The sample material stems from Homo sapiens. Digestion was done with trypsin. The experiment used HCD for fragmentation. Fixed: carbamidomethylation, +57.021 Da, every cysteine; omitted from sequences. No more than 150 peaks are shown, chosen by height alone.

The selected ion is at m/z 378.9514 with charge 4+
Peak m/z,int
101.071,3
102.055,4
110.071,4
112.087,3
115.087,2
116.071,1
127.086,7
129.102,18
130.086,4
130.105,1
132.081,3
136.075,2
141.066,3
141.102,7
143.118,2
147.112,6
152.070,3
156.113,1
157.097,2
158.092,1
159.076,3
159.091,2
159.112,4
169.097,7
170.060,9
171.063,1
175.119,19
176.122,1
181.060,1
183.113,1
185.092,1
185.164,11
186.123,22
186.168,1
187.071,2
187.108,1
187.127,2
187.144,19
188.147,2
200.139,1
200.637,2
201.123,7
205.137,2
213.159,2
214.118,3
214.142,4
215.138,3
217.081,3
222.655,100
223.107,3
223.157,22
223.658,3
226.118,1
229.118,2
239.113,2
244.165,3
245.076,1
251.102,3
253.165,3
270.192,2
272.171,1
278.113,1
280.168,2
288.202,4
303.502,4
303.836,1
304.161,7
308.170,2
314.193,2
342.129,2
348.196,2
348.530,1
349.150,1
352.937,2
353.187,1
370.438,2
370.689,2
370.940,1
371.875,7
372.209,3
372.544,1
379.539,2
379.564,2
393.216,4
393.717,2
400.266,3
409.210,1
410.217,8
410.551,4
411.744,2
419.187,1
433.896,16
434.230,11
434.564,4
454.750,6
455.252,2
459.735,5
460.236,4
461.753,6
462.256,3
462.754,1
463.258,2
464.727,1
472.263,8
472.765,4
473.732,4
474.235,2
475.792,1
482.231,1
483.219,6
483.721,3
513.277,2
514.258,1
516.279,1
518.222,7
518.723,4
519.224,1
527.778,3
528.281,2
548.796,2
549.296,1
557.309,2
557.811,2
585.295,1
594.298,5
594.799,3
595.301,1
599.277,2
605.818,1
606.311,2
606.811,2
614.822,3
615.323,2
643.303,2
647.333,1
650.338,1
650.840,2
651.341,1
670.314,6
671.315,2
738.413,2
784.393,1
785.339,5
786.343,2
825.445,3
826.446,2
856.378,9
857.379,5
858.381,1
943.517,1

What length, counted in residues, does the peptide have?
Length: 13 residues.

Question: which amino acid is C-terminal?
R = arginine.

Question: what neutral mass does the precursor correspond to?
1511.776 Da [(m/z − 1.00728) × 4].

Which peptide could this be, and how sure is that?
NVADATRPEDLRR
Assignment confidence: secure, 99%

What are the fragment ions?
175.119 (y1+ +R); 222.655 (y3++ +LR); 280.168 (y4++ +D); 393.216 (y6++ +PE); 348.196 (y8+++ +TR); 557.309 (y9++ +A); 371.875 (y9+++); 614.822 (y10++ +D); 410.217 (y10+++); 650.338 (y11++ +A); 433.896 (y11+++); 214.118 (b2+ +NV); 158.092 (y1-NH3+); 314.193 (y2-NH3+); 214.142 (y3-NH3++); 513.277 (y8-NH3++); 548.796 (y9-NH3++); 605.818 (y10-H2O++); 606.311 (y10-NH3++); 186.123 (a2+); 159.076 (int(AD-CO)); 187.071 (int(AD)); 201.123 (int(DL-CO)); 217.081 (int(ED-CO)); 229.118 (int(DL)); 245.076 (int(ED)); 270.192 (int(LR)); 342.129 (int(PED)); 514.258 (int(EDLR)); 102.055 (immonium E); 112.087 (immonium R-NH3); 176.122 (y1+ iso1); 223.157 (y3++ iso1); 223.658 (y3++ iso2); 348.530 (y8+++ iso1); 372.209 (y9+++ iso1); 372.544 (y9+++ iso2); 393.717 (y6++ iso1); 410.551 (y10+++ iso1); 434.230 (y11+++ iso1); 434.564 (y11+++ iso2); 549.296 (y9-NH3++ iso1); 557.811 (y9++ iso1); 606.811 (y10-NH3++ iso1); 615.323 (y10++ iso1)

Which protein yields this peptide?
Serine/arginine-rich splicing factor 12 (SRSF12, Q8WXF0), residues 16 to 28.